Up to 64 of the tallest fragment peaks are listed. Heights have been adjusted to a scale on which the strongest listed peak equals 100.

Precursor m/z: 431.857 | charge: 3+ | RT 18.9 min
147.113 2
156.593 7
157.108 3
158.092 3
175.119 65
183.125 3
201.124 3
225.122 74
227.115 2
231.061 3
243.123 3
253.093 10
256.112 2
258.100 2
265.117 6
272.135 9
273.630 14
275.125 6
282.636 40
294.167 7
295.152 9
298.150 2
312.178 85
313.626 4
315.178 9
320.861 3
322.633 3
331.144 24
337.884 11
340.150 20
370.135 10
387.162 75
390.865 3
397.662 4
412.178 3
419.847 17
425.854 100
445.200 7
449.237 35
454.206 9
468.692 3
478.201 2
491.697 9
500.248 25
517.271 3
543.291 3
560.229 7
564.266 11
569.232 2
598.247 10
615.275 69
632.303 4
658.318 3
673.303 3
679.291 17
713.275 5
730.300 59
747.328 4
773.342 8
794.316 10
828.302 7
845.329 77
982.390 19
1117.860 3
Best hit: RDDLDDDHHR
Confidence in the match: confident
Modified residues: none | Molecular formula: C50H76N20O21 | Bonds covered: 9 of 9 | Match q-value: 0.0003 | Order taken from the database: none
Fragment annotation:
y1+ 175.119
y2+ 312.178
y2++ 156.593
y3+ 449.237
y3++ 225.122
y4+ 564.266
y4++ 282.636
y5+ 679.291
y5++ 340.150
y6+ 794.316
y6++ 397.662
y7++ 454.206
y9++ 569.232
b2+ 272.135
b3+ 387.162
b4+ 500.248
b5+ 615.275
b6+ 730.300
b7+ 845.329
b8+ 982.390
b8++ 491.697
b9++ 560.229
y1-H2O+ 157.108
y1-NH3+ 158.092
y2-H2O+ 294.167
y2-NH3+ 295.152
y4-H2O++ 273.630
y5-H2O++ 331.144
y7-H2O++ 445.200
b3-NH3+ 370.135
b5-NH3+ 598.247
b6-NH3+ 713.275
b7-NH3+ 828.302
precursor-H2O+++ 425.854
int(DD) 231.061
int(DH) 253.093
int(HH) 275.125

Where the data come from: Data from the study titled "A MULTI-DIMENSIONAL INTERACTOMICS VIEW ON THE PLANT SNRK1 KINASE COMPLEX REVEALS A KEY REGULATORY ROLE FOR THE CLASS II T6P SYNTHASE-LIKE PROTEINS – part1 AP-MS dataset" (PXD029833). The biological source of the sample is Arabidopsis thaliana. Protein digestion was performed with trypsin.